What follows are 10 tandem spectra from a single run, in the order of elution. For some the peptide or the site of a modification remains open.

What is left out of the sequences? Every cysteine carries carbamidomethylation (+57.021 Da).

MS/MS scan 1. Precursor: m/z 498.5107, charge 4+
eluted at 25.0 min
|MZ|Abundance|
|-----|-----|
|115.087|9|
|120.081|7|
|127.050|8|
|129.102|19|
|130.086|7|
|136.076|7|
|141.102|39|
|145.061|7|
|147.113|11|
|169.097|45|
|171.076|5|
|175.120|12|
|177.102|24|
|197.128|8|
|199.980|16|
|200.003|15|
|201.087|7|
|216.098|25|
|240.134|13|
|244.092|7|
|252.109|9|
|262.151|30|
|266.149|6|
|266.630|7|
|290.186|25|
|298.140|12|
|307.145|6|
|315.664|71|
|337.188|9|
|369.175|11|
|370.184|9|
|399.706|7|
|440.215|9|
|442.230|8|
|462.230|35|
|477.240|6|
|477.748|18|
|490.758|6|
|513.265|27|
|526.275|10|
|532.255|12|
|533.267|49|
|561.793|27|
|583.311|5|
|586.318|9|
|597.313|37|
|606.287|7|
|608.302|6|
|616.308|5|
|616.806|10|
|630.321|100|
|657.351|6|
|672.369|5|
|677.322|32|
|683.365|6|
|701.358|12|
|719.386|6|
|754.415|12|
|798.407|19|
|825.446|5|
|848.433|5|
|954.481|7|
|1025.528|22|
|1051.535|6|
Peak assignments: 129.102 is b2^2; 141.102 is int. AP-CO; 169.097 is int. AP; 175.120 is y1; 201.087 is int. EA; 240.134 is int. APA; 262.151 is y2; 266.149 is int. PAP; 298.140 is int. EAP; 315.664 is y6^2; 337.188 is int. APAP; 369.175 is int. EAPA; 399.706 is y8^2; 440.215 is int. PAEAA; 442.230 is b8^2; 462.230 is y4; 477.748 is b9^2; 513.265 is b10^2; 533.267 is y5; 561.793 is b11^2; 586.318 is b5; 597.313 is b12^2; 630.321 is y6; 683.365 is b6; 701.358 is y7; 754.415 is b7; 798.407 is y8; 954.481 is b9; 1025.528 is b10
First choice: KKEEAPAEAAPAPAPAAESR (almost certain, 99%)

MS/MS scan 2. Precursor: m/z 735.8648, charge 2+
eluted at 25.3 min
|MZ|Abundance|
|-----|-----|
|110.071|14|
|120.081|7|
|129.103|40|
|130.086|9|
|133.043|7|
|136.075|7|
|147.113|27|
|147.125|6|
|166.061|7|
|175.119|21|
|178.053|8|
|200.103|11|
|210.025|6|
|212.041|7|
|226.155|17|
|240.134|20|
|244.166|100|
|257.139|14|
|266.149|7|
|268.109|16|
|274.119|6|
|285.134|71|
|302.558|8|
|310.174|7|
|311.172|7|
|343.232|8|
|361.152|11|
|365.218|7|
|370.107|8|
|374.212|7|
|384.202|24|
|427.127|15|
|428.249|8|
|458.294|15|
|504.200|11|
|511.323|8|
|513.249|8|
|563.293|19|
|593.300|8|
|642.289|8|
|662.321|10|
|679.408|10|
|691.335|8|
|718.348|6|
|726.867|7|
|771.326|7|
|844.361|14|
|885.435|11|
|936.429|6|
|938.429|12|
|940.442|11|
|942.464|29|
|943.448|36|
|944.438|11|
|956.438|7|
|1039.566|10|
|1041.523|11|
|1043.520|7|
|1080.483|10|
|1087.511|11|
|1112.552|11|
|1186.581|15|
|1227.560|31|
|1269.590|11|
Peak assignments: 110.071 is immonium H; 120.081 is immonium F; 129.103 is y1-H2O; 130.086 is y1-NH3; 147.113 is y1; 226.155 is y2-H2O; 244.166 is y2; 257.139 is a2; 285.134 is b2; 384.202 is b3; 513.249 is b4; 642.289 is b5; 662.321 is y12^2; 726.867 is prec-H2O^2; 771.326 is b6; 938.429 is b8-H2O; 956.438 is b8; 1087.511 is y10; 1112.552 is b10; 1186.581 is y11; 1227.560 is b11
First choice: FHVEEEGKGVDPK (almost certain, 99%)

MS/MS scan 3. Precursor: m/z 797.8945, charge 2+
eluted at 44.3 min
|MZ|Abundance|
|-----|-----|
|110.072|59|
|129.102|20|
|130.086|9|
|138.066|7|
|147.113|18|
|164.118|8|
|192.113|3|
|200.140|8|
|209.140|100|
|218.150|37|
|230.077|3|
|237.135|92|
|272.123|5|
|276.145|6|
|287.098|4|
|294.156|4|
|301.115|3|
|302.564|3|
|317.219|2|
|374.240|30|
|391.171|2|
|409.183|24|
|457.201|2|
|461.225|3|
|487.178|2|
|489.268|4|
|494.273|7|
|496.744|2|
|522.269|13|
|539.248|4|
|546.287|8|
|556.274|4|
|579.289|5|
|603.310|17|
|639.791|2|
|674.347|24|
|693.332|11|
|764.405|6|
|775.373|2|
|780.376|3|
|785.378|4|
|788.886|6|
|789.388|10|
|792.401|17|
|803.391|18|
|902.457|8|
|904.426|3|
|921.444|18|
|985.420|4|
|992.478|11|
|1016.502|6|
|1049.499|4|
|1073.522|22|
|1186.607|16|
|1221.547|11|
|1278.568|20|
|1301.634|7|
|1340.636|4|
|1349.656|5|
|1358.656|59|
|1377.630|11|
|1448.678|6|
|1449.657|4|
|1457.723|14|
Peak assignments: 110.072 is immonium H; 129.102 is y1-H2O; 130.086 is y1-NH3; 147.113 is y1; 200.140 is y2-H2O; 209.140 is a2; 218.150 is y2; 230.077 is int. GGD; 237.135 is b2; 272.123 is int. VGD; 276.145 is b3-H2O; 287.098 is int. GGDG; 294.156 is b3; 301.115 is int. AGGD; 317.219 is y3; 374.240 is y4; 391.171 is b4-H2O; 409.183 is b4; 461.225 is b9^2; 489.268 is y5; 494.273 is a5; 496.744 is b10^2; 522.269 is b5; 546.287 is y6; 579.289 is b6; 603.310 is y7; 639.791 is b14^2; 674.347 is y8; 693.332 is b7; 764.405 is a8; 775.373 is b8-NH3; 785.378 is y9-H2O; 788.886 is prec-H2O^2; 789.388 is prec-NH3^2; 792.401 is b8; 803.391 is y9; 902.457 is y10; 921.444 is b9; 992.478 is b10; 1016.502 is y11; 1049.499 is b11; 1073.522 is y12; 1186.607 is y13; 1221.547 is b13; 1278.568 is b14; 1301.634 is y14; 1340.636 is y15-H2O; 1358.656 is y15; 1377.630 is b15; 1448.678 is b16; 1457.723 is y16
First choice: HVGDLGNVEAGGDGVAK (almost certain, 99%)

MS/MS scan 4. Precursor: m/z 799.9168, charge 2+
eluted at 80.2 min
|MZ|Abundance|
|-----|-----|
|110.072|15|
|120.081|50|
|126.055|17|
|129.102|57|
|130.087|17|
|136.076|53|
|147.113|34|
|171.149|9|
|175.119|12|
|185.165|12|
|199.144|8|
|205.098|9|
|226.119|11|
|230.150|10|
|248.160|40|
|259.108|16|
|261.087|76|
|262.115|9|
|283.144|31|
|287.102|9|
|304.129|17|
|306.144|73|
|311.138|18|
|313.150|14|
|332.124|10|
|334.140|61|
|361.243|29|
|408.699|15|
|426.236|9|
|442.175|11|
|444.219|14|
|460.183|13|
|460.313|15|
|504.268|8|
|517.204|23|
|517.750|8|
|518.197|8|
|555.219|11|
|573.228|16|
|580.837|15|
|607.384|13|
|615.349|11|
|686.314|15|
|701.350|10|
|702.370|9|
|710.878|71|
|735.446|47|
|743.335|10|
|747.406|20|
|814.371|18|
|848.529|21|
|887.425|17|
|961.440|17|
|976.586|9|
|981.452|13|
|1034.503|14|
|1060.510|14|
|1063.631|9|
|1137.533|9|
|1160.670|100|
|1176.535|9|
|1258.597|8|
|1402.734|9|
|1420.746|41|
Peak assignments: 120.081 is immonium F; 129.102 is y1-H2O; 130.087 is y1-NH3; 147.113 is y1; 185.165 is a2; 230.150 is y2-H2O; 248.160 is y2; 1258.597 is y11
First choice: VIKDFMIQGGDFTK (about even, 60%); alternatively something unlisted (about even, 40%)

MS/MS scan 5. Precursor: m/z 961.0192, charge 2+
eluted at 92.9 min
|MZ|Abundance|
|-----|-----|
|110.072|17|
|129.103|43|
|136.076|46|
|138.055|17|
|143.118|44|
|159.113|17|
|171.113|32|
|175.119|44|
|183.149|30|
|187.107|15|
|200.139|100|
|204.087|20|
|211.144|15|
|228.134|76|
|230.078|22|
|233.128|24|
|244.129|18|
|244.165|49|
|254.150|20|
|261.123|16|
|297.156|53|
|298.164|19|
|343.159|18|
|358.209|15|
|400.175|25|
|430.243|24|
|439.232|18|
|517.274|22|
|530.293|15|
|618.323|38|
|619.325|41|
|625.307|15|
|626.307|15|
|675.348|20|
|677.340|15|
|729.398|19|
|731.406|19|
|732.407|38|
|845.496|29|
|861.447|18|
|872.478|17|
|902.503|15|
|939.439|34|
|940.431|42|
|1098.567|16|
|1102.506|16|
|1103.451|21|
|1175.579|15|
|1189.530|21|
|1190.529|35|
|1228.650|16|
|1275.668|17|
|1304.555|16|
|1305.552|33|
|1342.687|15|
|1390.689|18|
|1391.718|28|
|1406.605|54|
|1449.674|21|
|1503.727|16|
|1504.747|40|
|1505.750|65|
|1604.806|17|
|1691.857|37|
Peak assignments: 110.072 is immonium H; 129.103 is y1-H2O; 244.165 is y2; 254.150 is b3-H2O; 358.209 is y3; 530.293 is y5; 675.348 is b7-H2O; 872.478 is y8; 1228.650 is y11; 1342.687 is y12; 1391.718 is b13
First choice: GTLLGHNGWITQIATNPK (highly likely, 90%)

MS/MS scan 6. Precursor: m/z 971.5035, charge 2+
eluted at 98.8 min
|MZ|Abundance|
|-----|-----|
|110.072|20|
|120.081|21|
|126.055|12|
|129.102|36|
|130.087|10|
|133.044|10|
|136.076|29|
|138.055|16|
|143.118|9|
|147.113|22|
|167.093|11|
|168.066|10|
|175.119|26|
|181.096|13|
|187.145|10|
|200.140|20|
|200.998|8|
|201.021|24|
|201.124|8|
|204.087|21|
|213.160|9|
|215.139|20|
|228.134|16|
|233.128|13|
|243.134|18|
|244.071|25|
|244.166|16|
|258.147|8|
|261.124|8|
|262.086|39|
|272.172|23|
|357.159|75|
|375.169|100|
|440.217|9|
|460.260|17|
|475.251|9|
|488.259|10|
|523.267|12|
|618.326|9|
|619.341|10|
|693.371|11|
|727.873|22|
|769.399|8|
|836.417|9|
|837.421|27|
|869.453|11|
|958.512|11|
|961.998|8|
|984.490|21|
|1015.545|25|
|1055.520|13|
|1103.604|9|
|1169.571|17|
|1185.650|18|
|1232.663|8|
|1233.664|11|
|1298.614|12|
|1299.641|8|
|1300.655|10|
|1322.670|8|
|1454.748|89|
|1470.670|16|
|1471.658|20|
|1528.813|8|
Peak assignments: 129.102 is y1-H2O; 130.087 is y1-NH3; 133.044 is a1; 147.113 is y1; 187.145 is int. TL-CO; 200.140 is int. VQ-CO; 201.124 is int. IS; 215.139 is int. TL; 228.134 is int. VQ; 243.134 is int. EI; 244.071 is b2-H2O; 258.147 is y2-NH3; 262.086 is b2; 357.159 is b3-H2O; 375.169 is b3; 440.217 is int. PGDGI; 460.260 is a4; 488.259 is b4; 619.341 is y6; 727.873 is y15^2; 958.512 is y9; 984.490 is b10; 1015.545 is y10; 1185.650 is y12; 1300.655 is y13; 1454.748 is y15
First choice: CTLIPGDGIGPEISASVQK (almost certain, 99%)

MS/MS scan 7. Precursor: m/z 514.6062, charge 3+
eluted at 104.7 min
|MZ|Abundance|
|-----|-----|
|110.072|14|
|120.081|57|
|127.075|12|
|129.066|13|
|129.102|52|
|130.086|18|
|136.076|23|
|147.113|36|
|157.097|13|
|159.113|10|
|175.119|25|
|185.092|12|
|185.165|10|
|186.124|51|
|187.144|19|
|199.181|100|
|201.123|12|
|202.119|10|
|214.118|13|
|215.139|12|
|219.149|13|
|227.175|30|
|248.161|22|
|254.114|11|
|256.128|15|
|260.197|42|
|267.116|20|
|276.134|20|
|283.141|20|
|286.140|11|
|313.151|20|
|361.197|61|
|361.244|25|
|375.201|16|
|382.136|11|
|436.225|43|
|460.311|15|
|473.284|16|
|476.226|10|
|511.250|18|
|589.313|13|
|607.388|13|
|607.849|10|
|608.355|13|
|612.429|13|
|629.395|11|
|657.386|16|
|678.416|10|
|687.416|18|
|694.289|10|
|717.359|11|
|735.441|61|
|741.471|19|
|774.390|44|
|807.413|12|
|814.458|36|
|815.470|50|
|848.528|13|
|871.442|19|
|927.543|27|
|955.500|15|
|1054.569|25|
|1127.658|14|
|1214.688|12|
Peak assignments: 120.081 is immonium F; 129.102 is y1-H2O; 130.086 is y1-NH3; 136.076 is immonium Y; 147.113 is y1; 248.161 is y2; 267.116 is a2; 276.134 is int. GAF; 313.151 is int. PSQ; 361.244 is y3; 375.201 is int. GAFV; 382.136 is b3; 460.311 is y4; 607.388 is y5; 678.416 is y6; 694.289 is b6; 735.441 is y7; 848.528 is y8
First choice: MYSPSQIGAFVLTK (almost certain, 99%)
Probably co-isolated: LIVSSLLWRPDLK [z=3] - 227.175 is b2; 260.197 is y2; 814.458 is y6; 927.543 is y7; 1127.658 is y9; 1214.688 is y10

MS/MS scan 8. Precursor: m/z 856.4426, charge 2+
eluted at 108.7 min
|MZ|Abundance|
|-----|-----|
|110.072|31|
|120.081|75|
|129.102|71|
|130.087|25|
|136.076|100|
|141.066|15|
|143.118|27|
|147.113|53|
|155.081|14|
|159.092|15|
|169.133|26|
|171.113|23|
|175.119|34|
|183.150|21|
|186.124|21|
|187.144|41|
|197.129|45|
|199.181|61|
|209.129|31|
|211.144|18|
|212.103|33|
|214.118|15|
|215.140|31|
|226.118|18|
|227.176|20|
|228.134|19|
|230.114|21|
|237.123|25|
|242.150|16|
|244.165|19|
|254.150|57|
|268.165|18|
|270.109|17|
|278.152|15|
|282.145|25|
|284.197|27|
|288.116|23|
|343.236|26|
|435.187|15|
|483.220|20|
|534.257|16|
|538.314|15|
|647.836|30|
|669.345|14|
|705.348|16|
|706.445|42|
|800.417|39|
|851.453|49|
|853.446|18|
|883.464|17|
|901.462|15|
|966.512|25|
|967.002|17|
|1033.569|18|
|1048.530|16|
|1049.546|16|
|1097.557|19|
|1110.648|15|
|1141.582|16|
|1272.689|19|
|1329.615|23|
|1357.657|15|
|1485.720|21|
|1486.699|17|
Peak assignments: 120.081 is immonium F; 129.102 is y1-H2O; 130.087 is y1-NH3; 147.113 is y1; 199.181 is a2; 212.103 is int. GAT-H2O; 227.176 is b2; 230.114 is int. GAT; 242.150 is int. IGA; 278.152 is y2; 284.197 is b3; 538.314 is y4; 669.345 is y5; 1141.582 is y10; 1357.657 is y12; 1485.720 is y14
First choice: IIGATDSSGQLMFLMK (almost certain, 99%)

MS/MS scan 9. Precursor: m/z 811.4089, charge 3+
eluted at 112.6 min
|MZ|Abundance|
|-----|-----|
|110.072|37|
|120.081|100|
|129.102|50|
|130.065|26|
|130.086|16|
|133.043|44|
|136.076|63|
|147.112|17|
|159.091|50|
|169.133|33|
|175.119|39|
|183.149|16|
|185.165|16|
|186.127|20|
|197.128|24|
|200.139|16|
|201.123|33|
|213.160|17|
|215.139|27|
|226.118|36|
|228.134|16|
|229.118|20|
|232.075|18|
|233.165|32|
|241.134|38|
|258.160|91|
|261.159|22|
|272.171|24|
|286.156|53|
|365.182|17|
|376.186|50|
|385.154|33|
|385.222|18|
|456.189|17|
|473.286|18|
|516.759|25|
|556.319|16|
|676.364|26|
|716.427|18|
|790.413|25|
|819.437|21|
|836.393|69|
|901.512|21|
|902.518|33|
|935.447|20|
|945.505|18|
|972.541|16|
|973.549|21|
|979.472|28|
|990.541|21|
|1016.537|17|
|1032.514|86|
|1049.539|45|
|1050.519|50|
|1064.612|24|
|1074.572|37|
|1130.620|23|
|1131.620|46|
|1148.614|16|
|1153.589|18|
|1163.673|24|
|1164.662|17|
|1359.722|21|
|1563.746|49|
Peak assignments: 110.072 is immonium H; 120.081 is immonium F; 133.043 is immonium C(cam); 159.091 is immonium W; 175.119 is y1; 258.160 is a2; 286.156 is b2; 385.222 is b3; 516.759 is y9^2; 676.364 is y6; 836.393 is y7; 1032.514 is y9; 1563.746 is y14
First choice: WVVLFSHPADFTPVCTTELGR (highly likely, 90%)
Probably co-isolated: FLDLGTASVLEGQLR [z=2] - 261.159 is b2; 376.186 is b3; 473.286 is y4; 901.512 is y8; 972.541 is y9; 1130.620 is y11

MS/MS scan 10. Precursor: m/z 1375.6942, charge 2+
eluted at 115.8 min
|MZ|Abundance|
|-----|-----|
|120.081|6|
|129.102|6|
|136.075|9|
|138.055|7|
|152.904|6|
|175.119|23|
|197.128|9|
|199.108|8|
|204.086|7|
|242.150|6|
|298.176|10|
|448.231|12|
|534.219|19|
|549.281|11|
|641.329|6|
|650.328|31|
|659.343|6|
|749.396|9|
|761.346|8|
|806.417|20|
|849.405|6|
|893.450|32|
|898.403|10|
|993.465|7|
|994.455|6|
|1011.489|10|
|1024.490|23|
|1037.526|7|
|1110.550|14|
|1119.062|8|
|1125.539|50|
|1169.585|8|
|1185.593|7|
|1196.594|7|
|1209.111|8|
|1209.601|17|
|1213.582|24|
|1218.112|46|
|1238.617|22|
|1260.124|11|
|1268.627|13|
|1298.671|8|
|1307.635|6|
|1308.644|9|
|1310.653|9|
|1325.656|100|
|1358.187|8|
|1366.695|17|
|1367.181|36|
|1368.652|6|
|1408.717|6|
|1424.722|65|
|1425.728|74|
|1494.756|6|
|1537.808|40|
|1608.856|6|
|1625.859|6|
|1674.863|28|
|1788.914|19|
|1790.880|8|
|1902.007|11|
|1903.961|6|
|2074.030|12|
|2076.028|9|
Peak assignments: 136.075 is immonium Y; 175.119 is y1; 197.128 is b2-H2O; 199.108 is int. TP; 298.176 is b3-H2O; 448.231 is y3; 534.219 is int. PTYGD; 549.281 is y4; 650.328 is y5; 659.343 is b6-H2O; 749.396 is y6; 806.417 is y7; 849.405 is b8; 893.450 is y8; 1024.490 is y9; 1037.526 is y19^2; 1110.550 is y20-NH3^2; 1119.062 is y20^2; 1125.539 is y10; 1169.585 is y21^2; 1185.593 is a11; 1209.111 is y22-H2O^2; 1209.601 is y22-NH3^2; 1213.582 is b11; 1218.112 is y22^2; 1238.617 is y11; 1260.124 is y23-NH3^2; 1268.627 is y23^2; 1307.635 is y12-H2O; 1308.644 is b12-H2O; 1310.653 is y24-NH3^2; 1325.656 is y12; 1366.695 is prec-H2O^2; 1367.181 is prec-NH3^2; 1408.717 is b13-NH3; 1424.722 is y13; 1425.728 is b13; 1494.756 is b14-H2O; 1537.808 is y14; 1625.859 is b15; 1674.863 is y15; 1788.914 is y16; 1902.007 is y17; 2074.030 is y19
First choice: LTTPTYGDLNHLVSLTMSGVTTCLR (almost certain, 99%)

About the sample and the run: The sample comes from Tenebrio molitor. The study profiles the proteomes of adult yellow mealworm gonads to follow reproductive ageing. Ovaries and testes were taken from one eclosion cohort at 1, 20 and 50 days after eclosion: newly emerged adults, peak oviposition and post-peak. Sample details: material: ovary; time: 1 days post-eclosion. Protease used: trypsin. Acquisition details: instrument Q Exactive HF, fragmentation HCD.